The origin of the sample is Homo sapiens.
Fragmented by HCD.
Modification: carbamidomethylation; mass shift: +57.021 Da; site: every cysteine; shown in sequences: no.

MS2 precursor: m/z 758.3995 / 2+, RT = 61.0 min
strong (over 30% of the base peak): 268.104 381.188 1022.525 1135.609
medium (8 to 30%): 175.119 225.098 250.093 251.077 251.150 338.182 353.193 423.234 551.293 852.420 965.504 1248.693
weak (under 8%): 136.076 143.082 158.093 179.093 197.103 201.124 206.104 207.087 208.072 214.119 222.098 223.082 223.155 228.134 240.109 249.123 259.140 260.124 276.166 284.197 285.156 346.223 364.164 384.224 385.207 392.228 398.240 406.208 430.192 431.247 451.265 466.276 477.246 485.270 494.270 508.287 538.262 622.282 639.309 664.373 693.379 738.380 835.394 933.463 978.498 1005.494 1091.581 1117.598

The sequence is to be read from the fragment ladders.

For precursor m/z 758.3995 and charge 2+: neutral mass 1514.784 Da.

The y-ion series, read from the C-terminus, with a start of 19.018 (water plus a proton):
y1 175.119: +156.101 = R
y2 276.166: +101.047 = T
y3 423.234: +147.068 = F
y4 538.262: +115.028 = D
y5 639.309: +101.047 = T
y6 738.380: +99.071 = V
y7 852.420: +114.040 = N
y8 965.504: +113.084 = L/I
y9 1022.525: +57.021 = G
y10 1135.609: +113.084 = L/I
y11 1248.693: +113.084 = L/I
From the final y ion to the full peptide (MH+): 267.10 = a stretch that the mass alone does not identify

b-ion ladder, read starting at the N-terminus, from a single proton (1.007):
b? 268.104: +267.097 = a stretch that the mass alone does not identify
b? 381.188: +113.084 = L/I
b? 494.270: +113.082 = L/I
b? 551.293: +57.023 = G
b? 664.373: +113.080 = L/I

From these steps alone: <gap 267.097>LLGLNVTDFTR. L stands for leucine or isoleucine, which have the same mass.

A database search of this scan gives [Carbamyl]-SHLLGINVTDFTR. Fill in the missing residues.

267.097: [Carbamyl]-SH, 267.097 by calculation
Its calculated mass is 1514.784 Da, and the precursor gives 1514.784.

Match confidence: confident
Ion assignments:
y1-NH3 158.093
y1 175.119
internal-VT 201.124
internal-NV 214.119
internal-HL-CO 223.155
internal-IN 228.134
a2 240.109
internal-FT 249.123
b2-H2O 250.093
internal-HL 251.150
y2-NH3 259.140
b2 268.104
y2 276.166
internal-LLG 284.197
internal-GIN 285.156
a3 353.193
b3 381.188
internal-GINV 384.224
internal-LGIN 398.240
y3-NH3 406.208
y3 423.234
internal-NVTD 430.192
a4 466.276
b4 494.270
y4 538.262
b5 551.293
y5-NH3 622.282
y5 639.309
b6 664.373
y12^2 693.379
y6 738.380
y7-NH3 835.394
y7 852.420
y8 965.504
y9-NH3 1005.494
y9 1022.525
y10-H2O 1117.598
y10 1135.609
y11 1248.693